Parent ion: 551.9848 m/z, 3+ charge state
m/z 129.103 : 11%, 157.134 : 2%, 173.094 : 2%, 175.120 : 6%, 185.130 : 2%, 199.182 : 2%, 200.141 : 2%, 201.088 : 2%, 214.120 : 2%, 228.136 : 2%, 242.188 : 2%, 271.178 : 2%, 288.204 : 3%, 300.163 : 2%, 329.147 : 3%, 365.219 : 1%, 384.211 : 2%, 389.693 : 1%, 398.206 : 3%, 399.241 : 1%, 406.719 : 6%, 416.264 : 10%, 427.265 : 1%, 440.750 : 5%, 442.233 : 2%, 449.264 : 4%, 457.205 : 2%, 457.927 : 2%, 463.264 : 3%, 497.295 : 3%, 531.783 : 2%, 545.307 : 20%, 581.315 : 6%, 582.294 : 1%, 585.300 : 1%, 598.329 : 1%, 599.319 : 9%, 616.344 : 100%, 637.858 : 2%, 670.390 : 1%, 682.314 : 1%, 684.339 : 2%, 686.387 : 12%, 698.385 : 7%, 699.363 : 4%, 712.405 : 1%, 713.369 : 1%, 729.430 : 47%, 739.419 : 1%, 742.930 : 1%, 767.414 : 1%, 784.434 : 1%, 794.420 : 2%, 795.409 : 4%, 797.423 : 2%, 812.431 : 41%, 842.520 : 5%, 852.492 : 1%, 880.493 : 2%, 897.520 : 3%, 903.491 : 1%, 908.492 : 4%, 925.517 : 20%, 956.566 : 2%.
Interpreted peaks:
157.134  internal IA-CO
173.094  internal AE-CO
175.120  y1
185.130  internal IA
200.141  internal NI-CO
201.088  internal AE
214.120  internal VN
228.136  internal NI
242.188  b2
271.178  y2-NH3
288.204  y2
300.163  b6++
329.147  internal DVN
365.219  y6++
398.206  b8-NH3++
399.241  y3-NH3
406.719  b8++
416.264  y3
427.265  b4
442.233  internal DVNI
463.264  b9++
545.307  y4
582.294  b6-NH3
598.329  y5-H2O
599.319  b6
616.344  y5
670.390  a7
698.385  b7
712.405  y6-NH3
729.430  y6
784.434  a8
794.420  b8-H2O
795.409  b8-NH3
812.431  b8
842.520  y7
897.520  a9
908.492  b9-NH3
925.517  b9
956.566  y8
Proposed sequence: IKGQGDVNIIAEQIR (confidence 98%)
Elemental formula: C71H124N22O23
Calculated monoisotopic mass: 1652.9210 Da
Intensity explained: 82%
Cleavages seen: 11 of 14
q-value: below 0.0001
From protein: biotin carboxylase (C3Y92_14710, A0A4P6HSN2)

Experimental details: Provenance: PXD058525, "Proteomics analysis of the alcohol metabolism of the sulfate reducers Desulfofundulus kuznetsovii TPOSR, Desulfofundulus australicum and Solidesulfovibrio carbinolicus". Sample details: material: cells; genotype: wild type; treatment: electron donor: ethanol; dose: 20 mM; medium: sulfate basal medium with cobalt and vitamin B12; time: mid-exponential phase. Digestion of the proteins employed trypsin. Fragmentation was carried out by HCD, with Orbitrap Exploris 480 as the instrument.